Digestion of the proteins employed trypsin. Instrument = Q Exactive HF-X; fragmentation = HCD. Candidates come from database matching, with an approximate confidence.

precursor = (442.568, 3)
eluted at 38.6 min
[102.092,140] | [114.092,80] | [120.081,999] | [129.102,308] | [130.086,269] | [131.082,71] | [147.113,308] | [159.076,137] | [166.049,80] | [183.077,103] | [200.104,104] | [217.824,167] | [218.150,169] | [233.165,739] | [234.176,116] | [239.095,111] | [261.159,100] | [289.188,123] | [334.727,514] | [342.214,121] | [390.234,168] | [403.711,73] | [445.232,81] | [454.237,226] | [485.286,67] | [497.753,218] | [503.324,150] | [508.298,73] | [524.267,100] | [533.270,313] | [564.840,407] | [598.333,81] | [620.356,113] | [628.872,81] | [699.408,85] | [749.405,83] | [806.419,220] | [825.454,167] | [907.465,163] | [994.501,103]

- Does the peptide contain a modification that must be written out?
  No, there is none to report.

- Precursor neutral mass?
  1324.682 Da. Working: subtract the proton mass 1.00728 from the m/z, then multiply by 3.

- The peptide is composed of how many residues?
  A total of 12 residues.

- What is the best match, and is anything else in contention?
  {"FIASTGMDRSLK": "99%"}

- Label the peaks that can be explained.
  147.113 y1, 503.324 y4, 749.405 y6, 806.419 y7, 403.711 y7(2+), 907.465 y8, 454.237 y8(2+), 994.501 y9, 497.753 y9(2+), 533.270 y10(2+), 261.159 b2, 129.102 y1-H2O, 130.086 y1-NH3, 445.232 y8-H2O(2+), 524.267 y10-H2O(2+), 233.165 a2, 131.082 int. AS-CO, 159.076 int. AS, 120.081 immonium F
Apparently also in the isolation window: AQLRELNITAAK (3+, m/z 443.26): 200.104 b2, 218.150 y2, 289.188 y3, 390.234 y4, 598.333 b5, 825.454 b7